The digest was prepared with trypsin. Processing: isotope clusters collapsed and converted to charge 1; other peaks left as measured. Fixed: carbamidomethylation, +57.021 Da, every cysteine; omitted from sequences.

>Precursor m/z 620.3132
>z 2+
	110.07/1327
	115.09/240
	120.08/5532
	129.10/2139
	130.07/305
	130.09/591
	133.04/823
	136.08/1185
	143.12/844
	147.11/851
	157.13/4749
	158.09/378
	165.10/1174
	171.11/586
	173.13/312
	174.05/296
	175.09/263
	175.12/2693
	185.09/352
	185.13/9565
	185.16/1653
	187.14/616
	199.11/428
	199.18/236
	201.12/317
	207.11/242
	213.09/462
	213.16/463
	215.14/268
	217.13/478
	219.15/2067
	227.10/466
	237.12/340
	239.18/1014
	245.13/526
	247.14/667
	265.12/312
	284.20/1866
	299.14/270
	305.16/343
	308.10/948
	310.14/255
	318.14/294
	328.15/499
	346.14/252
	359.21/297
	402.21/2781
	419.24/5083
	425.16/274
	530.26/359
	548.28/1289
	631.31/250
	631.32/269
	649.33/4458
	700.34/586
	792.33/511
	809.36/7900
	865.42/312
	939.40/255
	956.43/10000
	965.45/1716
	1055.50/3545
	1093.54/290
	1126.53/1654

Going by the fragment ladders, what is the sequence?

Given a precursor m/z of 620.3132 and a charge of 2+, the neutral mass equals 1238.612 Da.

y series read C-terminus first; origin at water plus a proton (19.018):
y1 175.12: +156.10 = R
y3 419.24: +244.12 = a gap (could be F + P, or L/I + M, in either order)
y4 548.28: +129.04 = E
y5 649.33: +101.05 = T
y6 809.36: +160.03 = C(+57.02)
y7 956.43: +147.07 = F
y8 1055.50: +99.07 = V
y9 1126.53: +71.03 = A
Last y -> MH+ (whole peptide): 113.09 = L/I

In the b series, reading runs from the N-terminus and begins at a proton (1.007):
b2 185.13: +184.12 = a gap (could be A + L/I, in either order)
b3 284.20: +99.07 = V

From these steps alone: LAVFCTE<244.12>R. L stands for leucine or isoleucine, which have the same mass.

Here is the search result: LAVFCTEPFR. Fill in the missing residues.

244.12: PF, 244.121 by calculation
Calculated mass 1238.612 Da; observed 1238.612 Da.

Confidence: 99%
Marked peaks: {"120.08": "imm(F)", "133.04": "imm(C(cam))", "143.12": "int. AV-CO", "157.13": "a2", "158.09": "y1-NH3", "171.11": "int. AV", "175.12": "y1", "185.13": "b2", "199.11": "int. EP-CO", "217.13": "int. PF-CO", "219.15": "int. VF-CO", "227.10": "int. EP", "245.13": "int. PF", "247.14": "int. VF", "284.20": "b3", "305.16": "y2-NH3", "308.10": "int. FC", "310.14": "int. TEP-H2O", "328.15": "int. TEP", "402.21": "y3-NH3", "419.24": "y3", "548.28": "y4", "631.32": "y5-H2O", "649.33": "y5", "792.33": "y6-NH3", "809.36": "y6", "939.40": "y7-NH3", "956.43": "y7", "1055.50": "y8", "1126.53": "y9"}